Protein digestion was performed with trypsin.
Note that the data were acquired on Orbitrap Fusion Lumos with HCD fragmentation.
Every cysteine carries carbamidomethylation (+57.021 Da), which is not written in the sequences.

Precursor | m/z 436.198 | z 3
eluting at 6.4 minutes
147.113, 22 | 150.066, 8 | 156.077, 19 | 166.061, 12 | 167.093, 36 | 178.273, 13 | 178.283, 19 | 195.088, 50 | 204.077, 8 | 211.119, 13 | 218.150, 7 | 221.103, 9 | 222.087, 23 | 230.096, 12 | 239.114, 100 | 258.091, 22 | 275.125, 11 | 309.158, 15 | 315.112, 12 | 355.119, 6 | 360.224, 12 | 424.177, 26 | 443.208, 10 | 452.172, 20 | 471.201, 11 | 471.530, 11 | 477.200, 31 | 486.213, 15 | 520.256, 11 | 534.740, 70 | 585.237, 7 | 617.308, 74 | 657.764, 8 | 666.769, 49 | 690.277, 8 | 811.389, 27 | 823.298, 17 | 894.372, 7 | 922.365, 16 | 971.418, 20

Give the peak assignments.
m/z 147.11: y1
m/z 167.09: internal GH-CO
m/z 195.09: internal GH
m/z 211.12: a2
m/z 221.10: b2-H2O
m/z 230.10: internal PC-CO
m/z 239.11: b2
m/z 258.09: internal PC
m/z 309.16: y6^2
m/z 315.11: internal PCG
m/z 355.12: internal CGH
m/z 360.22: y4
m/z 452.17: internal HPCG
m/z 471.20: internal PCGGV
m/z 486.21: y9^2
m/z 520.26: y5
m/z 534.74: y10^2
m/z 617.31: y6
m/z 690.28: b6
m/z 811.39: y8
m/z 971.42: y9

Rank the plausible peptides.
THPCGHPCGGVK 99%

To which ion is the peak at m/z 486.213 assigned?
Identity of m/z 486.213: y9^2 - the last 9 residues (CGHPCGGVK), charge 2+.